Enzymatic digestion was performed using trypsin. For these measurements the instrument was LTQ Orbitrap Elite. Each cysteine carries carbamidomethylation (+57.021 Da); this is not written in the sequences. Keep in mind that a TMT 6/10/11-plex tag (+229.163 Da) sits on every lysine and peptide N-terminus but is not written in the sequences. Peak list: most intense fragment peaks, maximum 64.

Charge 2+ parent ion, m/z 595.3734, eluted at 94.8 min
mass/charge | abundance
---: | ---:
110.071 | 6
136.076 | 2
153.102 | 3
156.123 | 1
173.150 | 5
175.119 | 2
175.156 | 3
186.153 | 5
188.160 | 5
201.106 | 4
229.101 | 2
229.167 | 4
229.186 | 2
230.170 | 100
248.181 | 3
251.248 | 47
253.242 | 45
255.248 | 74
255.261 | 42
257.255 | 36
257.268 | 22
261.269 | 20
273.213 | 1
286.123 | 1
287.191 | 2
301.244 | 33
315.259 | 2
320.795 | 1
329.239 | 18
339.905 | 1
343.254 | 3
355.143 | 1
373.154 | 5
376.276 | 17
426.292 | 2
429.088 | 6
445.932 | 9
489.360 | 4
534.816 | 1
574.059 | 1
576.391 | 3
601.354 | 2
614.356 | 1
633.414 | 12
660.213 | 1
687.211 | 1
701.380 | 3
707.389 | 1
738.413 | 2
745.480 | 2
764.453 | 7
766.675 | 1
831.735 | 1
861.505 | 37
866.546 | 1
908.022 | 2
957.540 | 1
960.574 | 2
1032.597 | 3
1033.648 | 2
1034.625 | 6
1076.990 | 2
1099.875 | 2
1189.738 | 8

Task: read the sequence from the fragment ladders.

For the precursor at m/z 595.3734 in charge state 2+, the neutral mass is 1188.732 Da.

y ladder, read from the C-terminal end, beginning with water plus a proton (19.018):
y1 376.276: +357.258 = K(+229.16)
y2 489.360: +113.084 = L/I
y3 576.391: +87.031 = S
y4 633.414: +57.023 = G
y5 764.453: +131.039 = M
y6 861.505: +97.052 = P
From: last y ion; to: whole peptide (MH+); difference: 328.23 = V with the terminal +229.16

b series (read from the N-terminus; start 1.007, a proton):
b1 329.239: +328.232 = V with the terminal +229.16
b2 426.292: +97.053 = P
b4 614.356: +188.064 = a gap that may be G + M, or S + T (this step gives no order)
b5 701.380: +87.024 = S
Gap between the last b ion and the whole peptide (MH+, less water): 470.35 = a gap that may be K(+229.16) + L/I (this step gives no order)

Answer: the peptide is VPMGSIK, with calculated mass 1188.731 Da. The mass differences alone cannot distinguish L from I.

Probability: 0.99
Ions assigned:
whole tag	230.170
y6	861.505
a1	301.244
b1	329.239
y1	376.276
y4	633.414
precursor	1189.738
y5	764.453
internal PMGS	373.154
y2	489.360
y3	576.391
b5	701.380
b2	426.292
b4	614.356
internal PMG	286.123